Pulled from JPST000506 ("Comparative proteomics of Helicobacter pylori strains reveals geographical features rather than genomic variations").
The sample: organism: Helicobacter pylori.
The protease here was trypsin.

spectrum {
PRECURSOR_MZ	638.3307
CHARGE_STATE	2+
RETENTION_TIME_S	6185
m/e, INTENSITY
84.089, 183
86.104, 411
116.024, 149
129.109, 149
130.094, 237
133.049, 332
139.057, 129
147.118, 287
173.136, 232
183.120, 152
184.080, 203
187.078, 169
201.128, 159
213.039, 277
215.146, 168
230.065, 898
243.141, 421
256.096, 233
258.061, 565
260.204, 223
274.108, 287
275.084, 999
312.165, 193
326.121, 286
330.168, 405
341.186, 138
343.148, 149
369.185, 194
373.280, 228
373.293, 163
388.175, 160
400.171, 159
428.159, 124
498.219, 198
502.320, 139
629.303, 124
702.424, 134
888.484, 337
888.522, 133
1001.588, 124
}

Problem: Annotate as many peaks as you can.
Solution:
- 147.118: y1
- 260.204: y2
- 373.280: y3
- 502.320: y4
- 702.424: y6
- 888.522: y8
- 1001.588: y9
- 275.084: b2
- 388.175: b3
- 258.061: b2-NH3
- 428.159: b4-NH3
- 133.049: a1
- 256.096: internal-GES-H2O
- 274.108: internal-GES
- 312.165: internal-ESL-H2O
- 330.168: internal-ESL

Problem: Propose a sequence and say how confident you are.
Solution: {"C(cam)NLGESLELLK": "confident"}

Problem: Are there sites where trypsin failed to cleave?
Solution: None were missed.

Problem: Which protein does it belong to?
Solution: Acetyl-coenzyme A synthetase (acsA, O25686, Helicobacter pylori), residues 581 to 591.

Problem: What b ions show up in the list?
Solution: b2 and b3.